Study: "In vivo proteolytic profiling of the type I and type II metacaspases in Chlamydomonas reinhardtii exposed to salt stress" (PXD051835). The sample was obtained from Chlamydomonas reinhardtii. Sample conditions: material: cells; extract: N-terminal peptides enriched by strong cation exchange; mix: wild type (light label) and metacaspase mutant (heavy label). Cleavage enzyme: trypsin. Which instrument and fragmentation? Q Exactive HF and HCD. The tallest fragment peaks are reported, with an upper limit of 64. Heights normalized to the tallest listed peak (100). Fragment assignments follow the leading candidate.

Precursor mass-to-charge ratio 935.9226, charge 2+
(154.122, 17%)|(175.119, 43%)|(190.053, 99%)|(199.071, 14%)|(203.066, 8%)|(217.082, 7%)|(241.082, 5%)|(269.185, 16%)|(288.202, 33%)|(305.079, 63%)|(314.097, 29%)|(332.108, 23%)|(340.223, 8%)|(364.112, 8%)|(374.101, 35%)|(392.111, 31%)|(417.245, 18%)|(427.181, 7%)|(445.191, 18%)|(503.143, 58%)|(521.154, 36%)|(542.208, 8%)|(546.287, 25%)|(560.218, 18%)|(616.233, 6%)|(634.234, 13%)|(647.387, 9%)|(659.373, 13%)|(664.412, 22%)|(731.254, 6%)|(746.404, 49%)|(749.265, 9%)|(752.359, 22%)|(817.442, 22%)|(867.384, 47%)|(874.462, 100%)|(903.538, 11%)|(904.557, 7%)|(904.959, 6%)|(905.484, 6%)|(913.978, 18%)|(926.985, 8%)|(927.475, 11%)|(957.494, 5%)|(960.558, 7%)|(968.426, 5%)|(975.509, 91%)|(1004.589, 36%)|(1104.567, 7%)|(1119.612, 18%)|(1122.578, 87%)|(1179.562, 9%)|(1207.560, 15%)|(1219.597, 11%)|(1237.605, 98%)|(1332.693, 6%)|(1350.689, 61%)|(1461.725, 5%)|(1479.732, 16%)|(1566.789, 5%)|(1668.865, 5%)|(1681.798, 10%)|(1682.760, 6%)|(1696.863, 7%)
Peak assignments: 874.46 y8, 190.05 b1, 1237.61 y11, 975.51 y9, 1122.58 y10, 305.08 b2, 1350.69 y12, 503.14 b4-H2O, 746.40 y6, 175.12 y1, 521.15 b4, 374.10 b3-H2O, 288.20 y2, 392.11 b3, 314.10 int. DSE-H2O, 546.29 y4, 332.11 int. DSE, 817.44 y7, 445.19 int. DSEL, 417.25 y3, 1479.73 y13, 199.07 int. SE-H2O, 634.23 b5, 659.37 y5, 1219.60 y11-H2O, 1681.80 y15, 749.27 b6, 203.07 int. DS, 217.08 int. SE, 1104.57 y10-H2O, 616.23 b5-H2O, 731.25 b6-H2O, 957.49 y9-H2O, 1461.73 y13-H2O, 241.08 b2-CH4SO
Best match: [+42.0106]-M[+15.9949]DSELDFTGASIEELR, confident, 99%
Formula: C78H123N19O32S
Monoisotopic mass: 1869.8302 Da
Error: +0.2 ppm
Explained intensity: 76%
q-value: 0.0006
Protein: pantothenate kinase (CHLRE_13g591400v5, A0A2K3D138)
Residues: 1-16
Order not fixed by the main ion series: none